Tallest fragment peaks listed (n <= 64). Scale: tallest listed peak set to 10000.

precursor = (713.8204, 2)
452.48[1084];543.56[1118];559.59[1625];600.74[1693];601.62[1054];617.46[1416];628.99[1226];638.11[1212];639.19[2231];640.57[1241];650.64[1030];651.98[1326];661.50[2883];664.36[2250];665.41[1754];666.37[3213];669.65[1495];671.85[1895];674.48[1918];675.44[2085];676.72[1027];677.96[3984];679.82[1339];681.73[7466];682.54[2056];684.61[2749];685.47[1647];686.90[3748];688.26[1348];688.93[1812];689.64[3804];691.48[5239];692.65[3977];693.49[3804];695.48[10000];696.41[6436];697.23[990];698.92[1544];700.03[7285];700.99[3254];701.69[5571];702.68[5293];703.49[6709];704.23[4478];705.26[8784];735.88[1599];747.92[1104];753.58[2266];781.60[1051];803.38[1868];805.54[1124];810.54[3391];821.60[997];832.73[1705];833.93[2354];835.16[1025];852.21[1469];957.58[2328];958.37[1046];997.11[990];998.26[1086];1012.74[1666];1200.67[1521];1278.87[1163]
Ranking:
1. LLDQM(ox)GSGM(ox)DTAR - 0.90
Mods: oxidation on M5 and oxidation on M9
Formula: C55H95N17O23S2
Precursor mass error: +2.4 ppm
Share of listed intensity explained: 16%
Protein match: t-SNARE coiled-coil homology domain-containing protein (SELMODRAFT_147316, D8REG1)
Position in protein: 69-81
Protein's organism: Selaginella moellendorffii
Residues whose order the peaks leave open: G8-R13
Assignments: 452.48 b4-H2O, 543.56 y10(2+), 617.46 b5, 666.37 y6, 674.48 b6, 705.26 precursor-H2O(2+), 753.58 y7, 810.54 y8, 957.58 y9, 1200.67 y11

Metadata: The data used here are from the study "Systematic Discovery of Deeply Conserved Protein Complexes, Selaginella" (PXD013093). Sample: Selaginella moellendorffii. Recorded for this sample: run type: fraction series; material: green tissue; extract: native protein extract, size exclusion chromatography; fraction: SEC fraction 04. Digested with trypsin. Instrument used: Orbitrap Fusion Lumos. Low-resolution MS/MS; allow 0.5 m/z on fragment masses.